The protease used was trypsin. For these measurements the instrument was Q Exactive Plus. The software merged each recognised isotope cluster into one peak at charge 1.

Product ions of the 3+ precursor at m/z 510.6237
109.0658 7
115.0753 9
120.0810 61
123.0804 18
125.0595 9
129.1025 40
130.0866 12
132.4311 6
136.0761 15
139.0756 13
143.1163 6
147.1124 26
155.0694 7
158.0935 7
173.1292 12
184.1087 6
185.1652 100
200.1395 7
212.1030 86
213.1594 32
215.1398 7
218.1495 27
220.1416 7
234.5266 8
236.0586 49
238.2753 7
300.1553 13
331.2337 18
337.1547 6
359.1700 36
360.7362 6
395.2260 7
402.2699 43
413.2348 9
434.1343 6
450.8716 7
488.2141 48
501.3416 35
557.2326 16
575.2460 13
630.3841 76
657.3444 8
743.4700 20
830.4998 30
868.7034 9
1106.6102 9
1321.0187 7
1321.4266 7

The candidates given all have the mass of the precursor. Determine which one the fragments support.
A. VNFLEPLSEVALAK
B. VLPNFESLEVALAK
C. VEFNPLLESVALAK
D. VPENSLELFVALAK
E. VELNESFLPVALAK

B: VLPNFESLEVALAK. Matched b and y ions per candidate: 7 for A, 10 for B, 6 for C, 5 for D and 5 for E.

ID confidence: very strong
Ion assignments:
| m/z | ion |
|---|---|
| 120.08 | immonium F |
| 129.10 | y1-H2O |
| 130.09 | y1-NH3 |
| 147.11 | y1 |
| 184.11 | internal-PN-CO |
| 185.17 | a2 |
| 200.14 | y2-H2O |
| 212.10 | internal-PN |
| 213.16 | b2 |
| 218.15 | y2 |
| 300.16 | internal-EVA |
| 331.23 | y3 |
| 359.17 | internal-PNF |
| 402.27 | y4 |
| 488.21 | internal-PNFE |
| 501.34 | y5 |
| 575.25 | internal-PNFES |
| 630.38 | y6 |
| 743.47 | y7 |
| 830.50 | y8 |
| 1106.61 | y10 |